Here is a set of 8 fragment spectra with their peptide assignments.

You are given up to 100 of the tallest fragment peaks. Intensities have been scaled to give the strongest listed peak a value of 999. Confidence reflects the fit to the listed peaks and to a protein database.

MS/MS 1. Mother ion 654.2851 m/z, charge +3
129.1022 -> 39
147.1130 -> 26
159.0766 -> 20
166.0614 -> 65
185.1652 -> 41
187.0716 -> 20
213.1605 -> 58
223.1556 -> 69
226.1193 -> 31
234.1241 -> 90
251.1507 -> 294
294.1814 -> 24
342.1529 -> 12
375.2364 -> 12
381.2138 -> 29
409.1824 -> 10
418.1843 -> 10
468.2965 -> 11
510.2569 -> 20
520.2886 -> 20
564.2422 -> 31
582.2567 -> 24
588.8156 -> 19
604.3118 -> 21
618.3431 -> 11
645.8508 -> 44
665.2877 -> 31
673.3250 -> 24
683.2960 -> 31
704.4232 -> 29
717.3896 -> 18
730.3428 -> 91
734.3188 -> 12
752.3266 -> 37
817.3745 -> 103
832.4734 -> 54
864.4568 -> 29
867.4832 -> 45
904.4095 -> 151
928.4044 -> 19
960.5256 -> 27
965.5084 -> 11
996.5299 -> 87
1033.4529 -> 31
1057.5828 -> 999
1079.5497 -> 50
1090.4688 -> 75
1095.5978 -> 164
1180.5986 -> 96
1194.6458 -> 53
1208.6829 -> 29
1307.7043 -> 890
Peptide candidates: {"EHDSLTSTGESSGYESFK": "99%"}
PTMs: none | Elemental formula: C82H121N21O35 | Cleavages seen: 12 of 17 | Precursor neutral mass: 1959.833 Da
Peak labels: y1-H2O (129.1022), y1 (147.1130), y2 (294.1814), b6²⁺ (342.1529), y3 (381.2138), y4 (510.2569), b5-H2O (564.2422), b5 (582.2567), b6-H2O (665.2877), y5 (673.3250), b6 (683.2960), y6 (730.3428), b7-H2O (752.3266), y7 (817.3745), y8 (904.4095), b9 (928.4044), y9 (1033.4529), y10 (1090.4688)

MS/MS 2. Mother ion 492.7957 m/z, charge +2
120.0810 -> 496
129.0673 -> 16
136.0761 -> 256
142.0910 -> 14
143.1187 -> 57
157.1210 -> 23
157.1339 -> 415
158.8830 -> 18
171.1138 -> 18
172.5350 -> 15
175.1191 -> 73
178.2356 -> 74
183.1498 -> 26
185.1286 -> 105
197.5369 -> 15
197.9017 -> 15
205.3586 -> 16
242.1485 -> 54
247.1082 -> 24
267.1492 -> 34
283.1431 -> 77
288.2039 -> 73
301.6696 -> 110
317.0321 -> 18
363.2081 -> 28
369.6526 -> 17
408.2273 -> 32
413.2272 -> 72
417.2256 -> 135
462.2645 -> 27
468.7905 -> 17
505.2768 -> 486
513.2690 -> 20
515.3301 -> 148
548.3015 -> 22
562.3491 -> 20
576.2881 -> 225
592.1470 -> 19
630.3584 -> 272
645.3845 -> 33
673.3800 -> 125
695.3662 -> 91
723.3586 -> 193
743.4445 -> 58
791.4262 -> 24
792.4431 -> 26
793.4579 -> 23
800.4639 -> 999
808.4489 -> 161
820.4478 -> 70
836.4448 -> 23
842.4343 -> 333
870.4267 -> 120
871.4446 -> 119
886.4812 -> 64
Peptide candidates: {"ALGIDNLLR": "99%"}
PTMs: none | Elemental formula: C43H77N13O13 | Cleavages seen: 6 of 8 | Precursor neutral mass: 983.577 Da
Peak labels: a2 (157.1339), y1 (175.1191), b2 (185.1286), b3 (242.1485), y2 (288.2039), y4 (515.3301), y5 (630.3584), y6 (743.4445), y7 (800.4639)

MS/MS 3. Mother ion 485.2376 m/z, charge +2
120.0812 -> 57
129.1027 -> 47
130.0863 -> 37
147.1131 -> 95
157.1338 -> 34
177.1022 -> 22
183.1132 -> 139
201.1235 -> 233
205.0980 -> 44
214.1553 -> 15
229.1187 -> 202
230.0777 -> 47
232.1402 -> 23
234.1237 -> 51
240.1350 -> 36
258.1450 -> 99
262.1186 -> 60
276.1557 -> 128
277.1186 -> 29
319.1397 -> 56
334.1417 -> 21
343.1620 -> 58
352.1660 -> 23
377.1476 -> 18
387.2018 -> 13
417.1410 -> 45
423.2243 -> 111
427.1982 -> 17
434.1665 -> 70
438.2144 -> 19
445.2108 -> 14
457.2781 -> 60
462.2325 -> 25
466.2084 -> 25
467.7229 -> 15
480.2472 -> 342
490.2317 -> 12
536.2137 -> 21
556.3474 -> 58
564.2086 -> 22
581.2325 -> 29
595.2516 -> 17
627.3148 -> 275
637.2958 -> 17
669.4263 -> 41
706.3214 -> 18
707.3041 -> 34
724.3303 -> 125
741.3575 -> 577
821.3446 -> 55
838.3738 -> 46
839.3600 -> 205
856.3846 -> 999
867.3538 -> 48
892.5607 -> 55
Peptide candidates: {"LDNFGFEK": "99%"}
PTMs: none | Elemental formula: C45H64N10O14 | Cleavages seen: 7 of 7 | Precursor neutral mass: 968.461 Da
Peak labels: imm(F) (120.0812), y1-H2O (129.1027), y1-NH3 (130.0863), y1 (147.1131), internal-FG-CO (177.1022), a2 (201.1235), internal-FG (205.0980), b2 (229.1187), internal-DN (230.0777), internal-NF-CO (234.1237), y2-H2O (258.1450), internal-NF (262.1186), y2 (276.1557), internal-FE (277.1186), internal-NFG (319.1397), internal-GFE (334.1417), b3 (343.1620), internal-FGF (352.1660), internal-DNF (377.1476), y3 (423.2243), internal-DNFG (434.1665), y4-H2O (462.2325), internal-NFGF (466.2084), y4 (480.2472), b4 (490.2317), y5 (627.3148), y6-NH3 (724.3303), y6 (741.3575), y7-H2O (838.3738), y7-NH3 (839.3600), y7 (856.3846)

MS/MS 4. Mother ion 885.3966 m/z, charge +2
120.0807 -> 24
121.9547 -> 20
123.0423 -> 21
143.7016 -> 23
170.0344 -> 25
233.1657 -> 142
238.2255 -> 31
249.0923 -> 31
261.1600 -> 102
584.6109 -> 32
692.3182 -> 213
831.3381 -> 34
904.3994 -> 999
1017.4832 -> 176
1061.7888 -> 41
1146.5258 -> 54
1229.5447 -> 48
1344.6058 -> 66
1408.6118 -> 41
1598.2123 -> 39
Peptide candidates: {"LFTDM(ox)ELPDAWEMR": "90%"}
PTMs: oxidation on M5 | Elemental formula: C78H116N18O25S2 | Cleavages seen: 5 of 13 | Precursor neutral mass: 1768.779 Da
Peak labels: imm(F) (120.0807), a2 (233.1657), b2 (261.1600), y5 (692.3182), y7 (904.3994), y8 (1017.4832), y9 (1146.5258)

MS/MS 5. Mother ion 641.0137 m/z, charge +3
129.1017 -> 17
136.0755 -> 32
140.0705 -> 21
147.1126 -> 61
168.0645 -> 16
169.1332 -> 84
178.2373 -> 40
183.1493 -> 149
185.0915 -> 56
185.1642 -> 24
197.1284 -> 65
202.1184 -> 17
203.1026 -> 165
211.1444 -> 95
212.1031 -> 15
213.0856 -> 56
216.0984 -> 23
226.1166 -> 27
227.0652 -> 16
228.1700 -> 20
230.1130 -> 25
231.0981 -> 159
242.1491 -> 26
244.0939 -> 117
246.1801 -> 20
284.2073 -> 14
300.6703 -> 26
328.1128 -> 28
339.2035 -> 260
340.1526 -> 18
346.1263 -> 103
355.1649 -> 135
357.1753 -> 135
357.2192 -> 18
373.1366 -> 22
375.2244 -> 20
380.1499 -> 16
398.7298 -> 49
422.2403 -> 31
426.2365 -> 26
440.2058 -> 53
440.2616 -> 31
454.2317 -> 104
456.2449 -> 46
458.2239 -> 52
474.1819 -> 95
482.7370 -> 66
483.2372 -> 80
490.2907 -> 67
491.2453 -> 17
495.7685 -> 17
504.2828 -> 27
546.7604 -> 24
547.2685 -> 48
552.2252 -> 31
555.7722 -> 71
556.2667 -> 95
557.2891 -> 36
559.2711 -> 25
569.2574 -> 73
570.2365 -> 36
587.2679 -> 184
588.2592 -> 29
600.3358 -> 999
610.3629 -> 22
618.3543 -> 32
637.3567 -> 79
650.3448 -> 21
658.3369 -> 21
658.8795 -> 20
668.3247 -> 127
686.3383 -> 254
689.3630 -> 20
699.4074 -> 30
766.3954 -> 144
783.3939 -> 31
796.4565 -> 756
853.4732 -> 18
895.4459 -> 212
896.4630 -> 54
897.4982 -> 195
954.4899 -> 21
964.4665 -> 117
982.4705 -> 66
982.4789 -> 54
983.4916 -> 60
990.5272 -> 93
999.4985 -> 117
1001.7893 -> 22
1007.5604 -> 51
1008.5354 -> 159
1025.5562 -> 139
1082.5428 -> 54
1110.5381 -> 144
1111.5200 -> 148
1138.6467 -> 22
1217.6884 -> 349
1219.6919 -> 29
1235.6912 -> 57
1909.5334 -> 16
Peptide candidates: {"TEDQLVPIQTPVPQEVK": "99%"}
PTMs: none | Elemental formula: C85H141N21O29 | Cleavages seen: 14 of 16 | Protein match: Uncharacterized protein LOC113498436 isoform X1 (LOC113498436, A0A7E5W1Q2) | Protein's organism: Trichoplusia ni | Precursor neutral mass: 1920.019 Da
Peak labels: y1-H2O (129.1017), y1 (147.1126), internal-VP-CO (169.1332), internal-PI-CO (183.1493), internal-VP (197.1284), internal-QT-CO (202.1184), a2 (203.1026), internal-PI (211.1444), internal-QT-H2O (212.1031), b2-H2O (213.0856), internal-DQ-CO (216.0984), internal-PQ (226.1166), y2-H2O (228.1700), internal-QT (230.1130), b2 (231.0981), internal-QL (242.1491), internal-DQ (244.0939), y2 (246.1801), y5²⁺ (300.6703), b3-H2O (328.1128), internal-PIQ (339.2035), b3 (346.1263), internal-DQL (357.1753), y3-H2O (357.2192), internal-EDQ (373.1366), y3 (375.2244), y7²⁺ (398.7298), internal-PVPQ (422.2403), internal-QTPV (426.2365), internal-VPQE (454.2317), internal-DQLV (456.2449), b4 (474.1819), y9-H2O²⁺ (504.2828), a5 (559.2711), b5-H2O (569.2574), b5-NH3 (570.2365), b5 (587.2679), y5 (600.3358), y11²⁺ (618.3543), a6 (658.3369), y12-H2O²⁺ (658.8795), b6-H2O (668.3247), b6 (686.3383), y6 (699.4074), b7 (783.3939), y7 (796.4565), b8 (896.4630), y8 (897.4982), y9-H2O (1007.5604), y9-NH3 (1008.5354), y9 (1025.5562), y10 (1138.6467), y11-H2O (1217.6884), y11 (1235.6912)

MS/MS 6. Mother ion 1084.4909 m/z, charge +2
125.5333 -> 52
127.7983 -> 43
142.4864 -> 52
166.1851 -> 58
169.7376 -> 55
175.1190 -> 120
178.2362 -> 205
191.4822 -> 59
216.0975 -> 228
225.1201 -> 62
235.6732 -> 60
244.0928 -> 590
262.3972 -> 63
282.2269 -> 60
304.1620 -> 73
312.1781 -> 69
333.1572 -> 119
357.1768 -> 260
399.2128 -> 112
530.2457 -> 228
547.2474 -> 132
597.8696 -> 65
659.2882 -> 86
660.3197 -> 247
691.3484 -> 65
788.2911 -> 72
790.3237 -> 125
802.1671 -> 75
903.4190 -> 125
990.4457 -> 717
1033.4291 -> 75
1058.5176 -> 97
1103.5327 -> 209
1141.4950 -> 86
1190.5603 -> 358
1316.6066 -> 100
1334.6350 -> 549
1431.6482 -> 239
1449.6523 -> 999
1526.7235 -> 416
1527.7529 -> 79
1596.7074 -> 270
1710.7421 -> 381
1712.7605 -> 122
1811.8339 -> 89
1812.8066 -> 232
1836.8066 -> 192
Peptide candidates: {"NELTNFDGSSISLMEMSHR": "99%"}
PTMs: none | Elemental formula: C89H142N26O33S2 | Cleavages seen: 16 of 18 | Protein match: Phosphoserine aminotransferase (LOC113500574, A0A7E5W997) | Protein's organism: Trichoplusia ni | Precursor neutral mass: 2166.967 Da
Peak labels: y1 (175.1190), a2 (216.0975), b2 (244.0928), y2 (312.1781), b3 (357.1768), y3 (399.2128), y4 (530.2457), y5 (659.2882), y6 (790.3237), y7 (903.4190), y8 (990.4457), y9 (1103.5327), y10 (1190.5603), y12-H2O (1316.6066), y12 (1334.6350), y13-H2O (1431.6482), y13 (1449.6523), y14 (1596.7074), y15 (1710.7421), y16 (1811.8339)

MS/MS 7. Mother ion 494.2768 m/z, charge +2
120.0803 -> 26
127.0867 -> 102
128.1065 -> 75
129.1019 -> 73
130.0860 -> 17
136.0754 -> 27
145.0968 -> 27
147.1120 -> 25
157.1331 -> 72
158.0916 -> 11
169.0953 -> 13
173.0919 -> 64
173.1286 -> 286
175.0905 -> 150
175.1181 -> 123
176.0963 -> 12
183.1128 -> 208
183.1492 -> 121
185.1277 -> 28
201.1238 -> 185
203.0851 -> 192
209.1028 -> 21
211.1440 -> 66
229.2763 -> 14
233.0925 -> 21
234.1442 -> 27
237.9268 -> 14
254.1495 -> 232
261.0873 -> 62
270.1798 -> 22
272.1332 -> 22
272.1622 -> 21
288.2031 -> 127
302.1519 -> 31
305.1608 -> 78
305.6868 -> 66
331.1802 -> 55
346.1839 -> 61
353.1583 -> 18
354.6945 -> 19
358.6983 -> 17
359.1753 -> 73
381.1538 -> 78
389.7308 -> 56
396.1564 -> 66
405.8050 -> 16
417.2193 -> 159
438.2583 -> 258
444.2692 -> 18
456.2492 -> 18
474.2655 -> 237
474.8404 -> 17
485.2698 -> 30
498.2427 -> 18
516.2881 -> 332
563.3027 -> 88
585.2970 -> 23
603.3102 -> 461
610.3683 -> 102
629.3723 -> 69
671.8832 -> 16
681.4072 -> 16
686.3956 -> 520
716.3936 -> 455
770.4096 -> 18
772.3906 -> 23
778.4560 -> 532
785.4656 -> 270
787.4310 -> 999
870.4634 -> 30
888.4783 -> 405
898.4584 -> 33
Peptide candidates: {"VTALEGELR": "99%"}
PTMs: none | Elemental formula: C42H74N12O15 | Cleavages seen: 7 of 8 | Precursor neutral mass: 986.539 Da
Peak labels: internal-TA-CO (145.0968), internal-AL-CO (157.1331), y1-NH3 (158.0916), internal-TA (173.0919), a2 (173.1286), y1 (175.1181), b2-H2O (183.1128), internal-AL (185.1277), b2 (201.1238), b3-H2O (254.1495), b3 (272.1622), y2 (288.2031), y6²⁺ (358.6983), y4 (474.2655), prec-H2O²⁺ (485.2698), y5-H2O (585.2970), y5 (603.3102), y6 (716.3936), y7-NH3 (770.4096), y7 (787.4310), y8-H2O (870.4634), y8 (888.4783)

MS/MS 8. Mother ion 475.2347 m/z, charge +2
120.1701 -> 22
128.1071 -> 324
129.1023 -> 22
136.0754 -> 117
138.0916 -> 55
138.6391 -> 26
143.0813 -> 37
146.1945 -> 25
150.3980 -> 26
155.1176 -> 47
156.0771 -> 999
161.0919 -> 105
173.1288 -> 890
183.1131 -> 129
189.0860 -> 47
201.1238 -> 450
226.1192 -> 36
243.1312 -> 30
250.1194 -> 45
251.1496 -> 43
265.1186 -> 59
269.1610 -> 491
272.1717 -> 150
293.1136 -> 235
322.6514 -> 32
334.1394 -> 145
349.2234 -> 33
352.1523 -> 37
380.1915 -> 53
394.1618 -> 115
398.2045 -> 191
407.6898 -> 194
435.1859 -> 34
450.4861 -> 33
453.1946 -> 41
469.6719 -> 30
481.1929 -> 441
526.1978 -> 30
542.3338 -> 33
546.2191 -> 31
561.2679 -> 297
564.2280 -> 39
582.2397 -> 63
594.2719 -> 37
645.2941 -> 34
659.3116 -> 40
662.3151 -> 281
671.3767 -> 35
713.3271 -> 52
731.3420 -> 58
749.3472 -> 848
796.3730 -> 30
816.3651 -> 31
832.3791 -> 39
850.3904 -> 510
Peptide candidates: {"VTSTYEIH": "99%"}
PTMs: none | Elemental formula: C42H64N10O15 | Cleavages seen: 7 of 7 | Precursor neutral mass: 948.455 Da
Peak labels: imm(Y) (136.0754), y1 (156.0771), internal-TS-CO (161.0919), a2 (173.1288), b2-H2O (183.1131), internal-TS (189.0860), b2 (201.1238), y2-H2O (251.1496), internal-TY (265.1186), y2 (269.1610), internal-YE (293.1136), internal-STY-H2O (334.1394), internal-STY (352.1523), y3-H2O (380.1915), internal-TYE (394.1618), y3 (398.2045), internal-STYE (481.1929), y4 (561.2679), y5 (662.3151), y6-H2O (731.3420), y6 (749.3472), y7-H2O (832.3791), y7 (850.3904)

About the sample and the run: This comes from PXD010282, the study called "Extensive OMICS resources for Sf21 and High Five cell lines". Species in the dataset: Spodoptera frugiperda and Trichoplusia ni. The enzyme used for digestion was trypsin. Processing: isotope clusters collapsed and converted to charge 1; other peaks left as measured.